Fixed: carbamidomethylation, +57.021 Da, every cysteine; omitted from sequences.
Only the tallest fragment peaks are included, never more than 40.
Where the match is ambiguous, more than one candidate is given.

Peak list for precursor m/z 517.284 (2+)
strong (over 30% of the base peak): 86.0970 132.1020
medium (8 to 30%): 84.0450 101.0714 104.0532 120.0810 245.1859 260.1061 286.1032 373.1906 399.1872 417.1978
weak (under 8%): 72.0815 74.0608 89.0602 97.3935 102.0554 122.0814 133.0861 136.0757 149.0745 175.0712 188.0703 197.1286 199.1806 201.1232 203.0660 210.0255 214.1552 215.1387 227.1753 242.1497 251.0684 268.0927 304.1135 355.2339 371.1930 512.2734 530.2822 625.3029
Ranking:
#1 DSTLIMQLL: 99%
Modifications: none
Theoretical neutral mass: 1032.5525 Da
Matched intensity: 81%
Bonds covered: 6 of 8
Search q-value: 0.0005
Measured neutral mass: 1032.553 Da
Peak identities: [(132.1020, "y1+"), (245.1859, "y2+"), (203.0660, "b2+"), (304.1135, "b3+"), (417.1978, "b4+"), (530.2822, "b5+"), (227.1753, "y2-H2O+"), (355.2339, "y3-H2O+"), (286.1032, "b3-H2O+"), (399.1872, "b4-H2O+"), (512.2734, "b5-H2O+"), (175.0712, "a2+"), (197.1286, "internal-TL-H2O"), (214.1552, "internal-QL-CO"), (215.1387, "internal-TL"), (242.1497, "internal-QL"), (260.1061, "internal-MQ"), (373.1906, "internal-IMQ"), (74.0608, "immonium T"), (84.0450, "immonium Q-NH3"), (86.0970, "immonium L/I"), (101.0714, "immonium Q"), (104.0532, "immonium M")]

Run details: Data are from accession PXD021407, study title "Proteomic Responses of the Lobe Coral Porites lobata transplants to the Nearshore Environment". Taxon: Porites lobata. Conditions of this sample: material: coral fragment; extract: host S9 post-mitochondrial protein fraction, tryptic digest. Proteins were cut into peptides with trypsin. Data were collected with HCD fragmentation on Q Exactive.